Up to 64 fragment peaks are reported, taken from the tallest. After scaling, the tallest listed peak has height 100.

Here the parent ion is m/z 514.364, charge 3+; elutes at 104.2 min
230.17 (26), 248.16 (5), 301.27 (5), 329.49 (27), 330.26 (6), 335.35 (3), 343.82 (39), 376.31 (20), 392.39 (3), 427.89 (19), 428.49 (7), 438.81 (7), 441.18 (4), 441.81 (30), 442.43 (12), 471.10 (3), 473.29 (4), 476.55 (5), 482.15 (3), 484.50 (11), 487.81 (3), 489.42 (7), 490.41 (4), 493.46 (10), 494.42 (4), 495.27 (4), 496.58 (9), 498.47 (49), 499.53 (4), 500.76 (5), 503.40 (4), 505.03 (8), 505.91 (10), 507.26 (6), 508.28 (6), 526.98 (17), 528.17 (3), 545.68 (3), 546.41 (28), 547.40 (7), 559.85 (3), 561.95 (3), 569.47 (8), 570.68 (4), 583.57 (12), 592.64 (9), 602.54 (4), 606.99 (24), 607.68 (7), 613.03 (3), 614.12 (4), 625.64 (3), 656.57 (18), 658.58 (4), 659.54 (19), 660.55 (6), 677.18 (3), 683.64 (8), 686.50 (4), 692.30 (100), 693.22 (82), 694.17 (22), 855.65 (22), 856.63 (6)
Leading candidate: (tmt)-VK(tmt)PVLGIK(tmt) 99%
Elemental formula: C65[13C]12H136N13[15N]3O15
Monoisotopic mass: 1540.0685 Da
Intensity explained: 38%
Observed mass: 1540.070 Da
Stretches of unproven order: P3-V4
Ion assignments: a(1)+ = 301.27; b(2)++ = 343.82; y(1)+ = 376.31; y(6)++ = 428.49; b(4)++ = 441.81; y(2)+ = 489.42; b(5)++ = 498.47; b(6)++ = 526.98; y(3)+ = 546.41; y(3)+ isotope = 547.40; b(7)++ = 583.57; y(7)++ = 606.99; a(2)+ = 658.58; y(4)+ = 659.54; y(4)+ isotope = 660.55; b(2)+ = 686.50; y(6)+ = 855.65; y(6)+ isotope = 856.63

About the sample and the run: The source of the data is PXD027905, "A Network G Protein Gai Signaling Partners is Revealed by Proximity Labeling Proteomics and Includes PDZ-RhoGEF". The sample originates from Homo sapiens. Protease: trypsin. Spectra from Orbitrap Fusion, fragmentation method CID. MS2 resolution: low (0.5 m/z tolerance).